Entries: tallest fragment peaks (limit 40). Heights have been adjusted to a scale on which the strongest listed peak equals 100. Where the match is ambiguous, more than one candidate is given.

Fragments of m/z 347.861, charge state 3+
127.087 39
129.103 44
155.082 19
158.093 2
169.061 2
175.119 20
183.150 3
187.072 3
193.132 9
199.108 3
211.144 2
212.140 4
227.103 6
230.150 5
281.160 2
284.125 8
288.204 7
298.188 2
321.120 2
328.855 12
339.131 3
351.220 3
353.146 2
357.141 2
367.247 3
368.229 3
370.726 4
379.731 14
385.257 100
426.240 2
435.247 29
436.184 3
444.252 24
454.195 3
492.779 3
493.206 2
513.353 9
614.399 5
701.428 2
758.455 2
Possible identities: {"GPEGSTKPIR": 0.99}
Modifications: none | Formula: C44H76N14O15 | Explained intensity: 84% | Cleavages seen: 9 of 9 | From protein: Inactive polypeptide N-acetylgalactosaminyltransferase-like protein 5 (GALNTL5, Q7Z4T8) | Precursor neutral mass: 1040.561 Da | Stretches of unproven order: none
Matched peaks: y1 175.119; y2 288.204; y3 385.257; y3^2+ 193.132; y4 513.353; y5 614.399; y6 701.428; y6^2+ 351.220; y7 758.455; y7^2+ 379.731; y8^2+ 444.252; y9^2+ 492.779; y9^3+ 328.855; b2 155.082; b3 284.125; y1-NH3 158.093; y3-H2O 367.247; y3-NH3 368.229; y7-H2O^2+ 370.726; y8-H2O^2+ 435.247; a2 127.087; int EG-H2O 169.061; int PI-CO 183.150; int EG 187.072; int PE-CO 199.108; int PI 211.144; int TK-H2O 212.140; int PE 227.103; int TK 230.150

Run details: The sample was prepared from Homo sapiens. The spectra were recorded with HCD fragmentation.